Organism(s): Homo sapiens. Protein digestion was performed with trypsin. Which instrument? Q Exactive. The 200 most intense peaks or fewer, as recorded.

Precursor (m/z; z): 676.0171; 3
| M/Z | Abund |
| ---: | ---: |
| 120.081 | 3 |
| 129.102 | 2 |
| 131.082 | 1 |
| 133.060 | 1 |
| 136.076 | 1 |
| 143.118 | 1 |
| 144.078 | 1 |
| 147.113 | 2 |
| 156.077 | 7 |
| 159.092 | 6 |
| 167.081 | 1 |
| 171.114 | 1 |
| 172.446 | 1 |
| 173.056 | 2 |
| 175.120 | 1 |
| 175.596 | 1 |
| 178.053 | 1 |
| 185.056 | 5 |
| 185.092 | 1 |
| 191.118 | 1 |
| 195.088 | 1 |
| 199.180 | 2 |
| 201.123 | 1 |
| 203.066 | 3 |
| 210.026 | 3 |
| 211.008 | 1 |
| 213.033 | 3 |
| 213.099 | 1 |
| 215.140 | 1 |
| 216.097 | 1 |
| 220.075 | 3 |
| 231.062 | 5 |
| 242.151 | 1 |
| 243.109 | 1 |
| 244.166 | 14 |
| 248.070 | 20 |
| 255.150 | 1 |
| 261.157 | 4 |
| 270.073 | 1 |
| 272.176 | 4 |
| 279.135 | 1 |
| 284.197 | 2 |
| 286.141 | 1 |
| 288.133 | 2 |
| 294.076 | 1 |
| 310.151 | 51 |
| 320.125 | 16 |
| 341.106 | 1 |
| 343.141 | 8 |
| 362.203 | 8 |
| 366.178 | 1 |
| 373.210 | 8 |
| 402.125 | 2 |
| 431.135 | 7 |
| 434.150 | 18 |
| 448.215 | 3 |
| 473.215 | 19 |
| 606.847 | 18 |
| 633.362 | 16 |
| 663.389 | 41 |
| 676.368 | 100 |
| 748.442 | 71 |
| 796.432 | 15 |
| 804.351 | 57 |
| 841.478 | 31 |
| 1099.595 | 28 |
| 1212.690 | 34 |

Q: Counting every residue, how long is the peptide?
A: 18 residues in total.

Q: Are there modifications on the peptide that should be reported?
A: No reportable modification.

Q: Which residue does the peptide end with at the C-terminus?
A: Lysine (K).

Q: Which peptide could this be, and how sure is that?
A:
1. DDNGEGIILFRPSHLTNK (prob. 99%)

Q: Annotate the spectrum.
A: imm. F 120.081; y(1)-H2O 129.102; y(2)²⁺ 131.082; int(GI-CO) 143.118; y(1) 147.113; int(PS-H2O) 167.081; int(GI) 171.114; int(PS) 185.092; a(2) 203.066; int(LT) 215.140; int(TN) 216.097; b(2) 231.062; y(2) 261.157; int(GII) 284.197; y(3) 362.203; b(4) 402.125; y(10)²⁺ 606.847; y(11)²⁺ 663.389; y(13)²⁺ 748.442; y(7) 796.432; y(15)²⁺ 841.478; y(9) 1099.595; y(10) 1212.690

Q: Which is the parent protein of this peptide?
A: Protein disulfide-isomerase A3 (PDIA3, P30101), residues 197 to 214.

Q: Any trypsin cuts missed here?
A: No site was missed.